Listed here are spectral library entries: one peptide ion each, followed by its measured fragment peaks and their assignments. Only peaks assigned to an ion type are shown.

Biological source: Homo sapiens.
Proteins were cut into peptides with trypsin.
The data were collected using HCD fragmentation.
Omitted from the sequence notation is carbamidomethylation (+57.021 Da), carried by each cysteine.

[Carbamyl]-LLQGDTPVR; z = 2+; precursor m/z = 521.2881
84.045 10 imm Q-NH3
86.097 100 imm L/I
101.071 16 imm Q
129.102 54 a1
157.097 43 b1
175.119 24 y1
242.149 10 int(LQ)
270.181 8 b2
354.213 8 y3-NH3
371.239 15 y3
377.695 12 y7-H2O 2+
472.287 39 y4
587.313 4 y5
644.335 34 y6
755.366 13 y7-NH3
772.394 20 y7
885.474 9 y8
Conf.: very strong

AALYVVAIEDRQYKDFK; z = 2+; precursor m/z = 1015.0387
129.102 38 y1-H2O
136.075 47 imm Y
147.112 21 y1
256.165 100 b3
277.154 24 y2-NH3
294.181 84 y2
348.191 21 int(ALY)
391.235 49 a4
409.207 37 y3
419.227 59 b4
447.260 20 int(ALYV)
518.295 64 b5
617.363 27 b6
688.402 25 b7
868.454 30 b15 2+
984.523 55 y7
1099.550 27 y8
1228.594 27 y9
1341.677 30 y10
1412.716 49 y11
1493.778 19 y12-H2O
1511.781 47 y12
1610.844 18 y13
1620.873 25 b14
1735.902 22 b15
Conf.: very strong

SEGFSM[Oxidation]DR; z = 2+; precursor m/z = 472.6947
120.082 20 imm F
175.120 29 y1
189.088 98 a2
199.073 6 b2-H2O
217.083 57 b2
274.105 16 b3
437.184 5 y3
460.217 24 y4-CH4SO
524.216 52 y4
607.287 12 y5-CH4SO
664.307 100 y6-CH4SO
671.286 13 y5
711.276 5 y6-NH3
728.305 100 y6
Conf.: very strong